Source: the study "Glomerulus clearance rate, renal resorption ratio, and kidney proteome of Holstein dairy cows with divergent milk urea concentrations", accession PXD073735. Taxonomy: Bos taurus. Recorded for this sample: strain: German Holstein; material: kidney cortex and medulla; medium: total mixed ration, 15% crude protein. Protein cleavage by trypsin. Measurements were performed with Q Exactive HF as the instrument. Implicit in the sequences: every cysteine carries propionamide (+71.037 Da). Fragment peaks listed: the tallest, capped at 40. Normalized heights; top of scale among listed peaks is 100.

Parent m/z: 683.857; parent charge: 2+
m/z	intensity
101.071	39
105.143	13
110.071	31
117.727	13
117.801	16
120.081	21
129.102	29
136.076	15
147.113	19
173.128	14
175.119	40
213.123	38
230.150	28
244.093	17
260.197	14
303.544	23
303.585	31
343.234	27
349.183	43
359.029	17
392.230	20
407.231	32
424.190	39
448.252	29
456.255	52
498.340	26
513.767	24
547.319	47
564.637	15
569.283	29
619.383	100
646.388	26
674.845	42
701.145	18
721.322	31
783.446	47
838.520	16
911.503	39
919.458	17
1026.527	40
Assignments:
- 175.119: y1
- 349.183: y3
- 448.252: y4
- 547.319: y5
- 646.388: y6
- 783.446: y7
- 392.230: y7++
- 911.503: y9
- 456.255: y9++
- 1026.527: y10
- 513.767: y10++
- 213.123: b2
- 721.322: b7
- 919.458: b9
- 569.283: y11-NH3++
- 674.845: precursor-H2O++
- 244.093: int. QD
- 101.071: immonium Q
- 110.071: immonium H
ID: (fo)-LAQDGAHVVVSSR, fair